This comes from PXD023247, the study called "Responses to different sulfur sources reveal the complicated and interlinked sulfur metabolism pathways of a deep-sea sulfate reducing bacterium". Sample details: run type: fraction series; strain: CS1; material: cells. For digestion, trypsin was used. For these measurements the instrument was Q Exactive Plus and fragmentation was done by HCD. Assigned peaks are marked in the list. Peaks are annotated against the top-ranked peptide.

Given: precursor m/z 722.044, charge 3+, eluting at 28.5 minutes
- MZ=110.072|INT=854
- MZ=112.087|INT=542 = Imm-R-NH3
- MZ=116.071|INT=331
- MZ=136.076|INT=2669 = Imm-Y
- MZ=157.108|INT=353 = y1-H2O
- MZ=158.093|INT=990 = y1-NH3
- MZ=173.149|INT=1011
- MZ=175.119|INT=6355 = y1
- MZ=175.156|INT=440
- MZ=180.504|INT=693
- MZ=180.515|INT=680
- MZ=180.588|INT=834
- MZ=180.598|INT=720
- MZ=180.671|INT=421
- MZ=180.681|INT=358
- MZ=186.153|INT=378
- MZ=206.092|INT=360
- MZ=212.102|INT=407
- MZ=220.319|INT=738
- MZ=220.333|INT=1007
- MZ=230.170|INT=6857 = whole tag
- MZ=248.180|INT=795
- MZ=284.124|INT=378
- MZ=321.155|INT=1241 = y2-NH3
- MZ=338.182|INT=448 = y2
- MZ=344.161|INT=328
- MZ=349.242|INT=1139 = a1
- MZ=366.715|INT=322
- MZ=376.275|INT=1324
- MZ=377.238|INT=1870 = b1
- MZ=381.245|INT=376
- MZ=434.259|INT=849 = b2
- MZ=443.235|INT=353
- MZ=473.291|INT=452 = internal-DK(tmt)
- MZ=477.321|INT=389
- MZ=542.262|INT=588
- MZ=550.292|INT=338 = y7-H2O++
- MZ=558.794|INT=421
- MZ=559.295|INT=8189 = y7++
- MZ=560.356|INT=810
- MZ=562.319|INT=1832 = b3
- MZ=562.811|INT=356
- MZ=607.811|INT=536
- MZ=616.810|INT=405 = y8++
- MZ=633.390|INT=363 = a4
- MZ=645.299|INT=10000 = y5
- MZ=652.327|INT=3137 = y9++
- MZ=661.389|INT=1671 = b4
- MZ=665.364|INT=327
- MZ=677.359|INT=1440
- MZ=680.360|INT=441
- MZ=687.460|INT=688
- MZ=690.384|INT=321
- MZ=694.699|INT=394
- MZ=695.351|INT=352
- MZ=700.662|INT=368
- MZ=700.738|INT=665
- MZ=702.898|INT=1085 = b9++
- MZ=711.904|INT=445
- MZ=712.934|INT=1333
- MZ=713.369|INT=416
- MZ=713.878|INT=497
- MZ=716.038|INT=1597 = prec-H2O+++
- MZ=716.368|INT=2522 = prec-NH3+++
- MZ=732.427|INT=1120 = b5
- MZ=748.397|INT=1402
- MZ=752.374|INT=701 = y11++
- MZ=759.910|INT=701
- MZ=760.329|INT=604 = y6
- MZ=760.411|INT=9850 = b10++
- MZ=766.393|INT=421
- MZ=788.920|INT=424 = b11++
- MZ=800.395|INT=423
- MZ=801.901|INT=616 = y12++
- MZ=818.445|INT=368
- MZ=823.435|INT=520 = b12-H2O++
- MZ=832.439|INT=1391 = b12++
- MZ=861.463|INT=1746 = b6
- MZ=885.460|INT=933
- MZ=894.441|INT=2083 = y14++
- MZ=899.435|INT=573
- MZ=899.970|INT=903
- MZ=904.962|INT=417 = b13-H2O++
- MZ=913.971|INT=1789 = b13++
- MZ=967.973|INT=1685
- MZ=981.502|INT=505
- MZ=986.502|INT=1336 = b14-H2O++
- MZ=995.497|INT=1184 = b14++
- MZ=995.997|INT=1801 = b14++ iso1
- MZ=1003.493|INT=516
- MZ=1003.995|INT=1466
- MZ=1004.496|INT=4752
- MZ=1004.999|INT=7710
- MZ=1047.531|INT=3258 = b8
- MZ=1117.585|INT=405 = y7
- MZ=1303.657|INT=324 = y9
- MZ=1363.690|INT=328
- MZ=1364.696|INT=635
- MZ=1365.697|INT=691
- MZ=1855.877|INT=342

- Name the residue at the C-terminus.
  R, that is, arginine.

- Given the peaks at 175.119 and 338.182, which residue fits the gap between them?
  Between the peaks lies a gap of 163.063, matching tyrosine (Y), for which the residue mass is 163.063.

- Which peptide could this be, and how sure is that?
  (tmt)-FGQVAEADK(tmt)DGSYYR (0.99)

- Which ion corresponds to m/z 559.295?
  m/z 559.295 is labelled y7++, which refers to the last 7 residues (KDGSYYR), charge 2+.